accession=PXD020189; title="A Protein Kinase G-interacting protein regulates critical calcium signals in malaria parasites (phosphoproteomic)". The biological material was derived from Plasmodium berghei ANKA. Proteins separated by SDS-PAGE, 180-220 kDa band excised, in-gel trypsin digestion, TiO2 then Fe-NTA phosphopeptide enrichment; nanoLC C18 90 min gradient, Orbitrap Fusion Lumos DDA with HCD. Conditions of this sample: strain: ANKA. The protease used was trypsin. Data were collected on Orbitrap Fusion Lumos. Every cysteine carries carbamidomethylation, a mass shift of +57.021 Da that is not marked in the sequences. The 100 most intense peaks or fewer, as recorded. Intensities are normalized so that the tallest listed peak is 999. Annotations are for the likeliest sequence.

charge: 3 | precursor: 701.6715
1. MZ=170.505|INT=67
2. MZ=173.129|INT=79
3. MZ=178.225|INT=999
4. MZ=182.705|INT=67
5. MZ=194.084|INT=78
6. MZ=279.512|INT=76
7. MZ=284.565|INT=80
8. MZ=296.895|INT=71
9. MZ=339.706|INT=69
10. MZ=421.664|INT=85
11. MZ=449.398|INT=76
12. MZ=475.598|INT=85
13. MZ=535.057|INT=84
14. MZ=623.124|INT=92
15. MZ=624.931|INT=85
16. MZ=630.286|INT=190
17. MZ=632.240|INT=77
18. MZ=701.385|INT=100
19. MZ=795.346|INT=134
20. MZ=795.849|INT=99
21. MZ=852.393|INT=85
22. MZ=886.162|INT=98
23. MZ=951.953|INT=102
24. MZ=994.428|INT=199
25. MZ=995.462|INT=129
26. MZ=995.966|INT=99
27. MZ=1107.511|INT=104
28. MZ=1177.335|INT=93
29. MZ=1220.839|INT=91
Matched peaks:
630.286  y5
994.428  y8 +SNY
1107.511  y9 +L
795.346  y13²⁺
951.953  y16²⁺ +SLI
995.462  y17²⁺ +S
173.129  a2
795.849  y13²⁺ iso1
995.966  y17²⁺ iso1
Assignment: ISSLISEEHLSNYPDQDR 90%
Elemental formula: C89H139N25O34 | Mass error: +0.5 ppm | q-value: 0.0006 | Organism: Plasmodium berghei | Order not fixed by the main ion series: S3-I5, S6-H9, S11-Y13, P14-R18